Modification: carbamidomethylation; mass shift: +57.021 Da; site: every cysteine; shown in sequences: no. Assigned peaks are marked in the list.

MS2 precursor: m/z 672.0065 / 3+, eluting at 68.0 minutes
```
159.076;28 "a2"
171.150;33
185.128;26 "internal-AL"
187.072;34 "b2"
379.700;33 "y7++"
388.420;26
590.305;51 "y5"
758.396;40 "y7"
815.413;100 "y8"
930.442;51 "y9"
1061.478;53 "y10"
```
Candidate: GELDALGVVVMDGPAGATWR - fairly confident
Mass error: -0.6 ppm
Bonds covered: 6 of 19
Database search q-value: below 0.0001
Source protein: Cysteine--tRNA ligase (cysS, B8GZS3)
Protein's organism: Caulobacter vibrioides
Order not shown by the fragments: G1-E2, L3-V10, P14-A15, G16-R20

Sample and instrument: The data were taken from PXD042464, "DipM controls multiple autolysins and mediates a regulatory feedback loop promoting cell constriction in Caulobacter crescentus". Organism of origin: Caulobacter vibrioides. Formaldehyde-crosslinked cells grown in M2G with xylose were lysed (French press, Triton X-100), anti-FLAG magnetic bead pull-down, on-bead trypsin digestion, C18 cleanup, LC-MS/MS on Q Exactive Plus. Recorded for this sample: strain: NA1000 derivative; material: cells; extract: anti-FLAG co-immunoprecipitation after formaldehyde crosslinking. Proteolytic enzyme: trypsin. Instrument = Q Exactive Plus; fragmentation = HCD.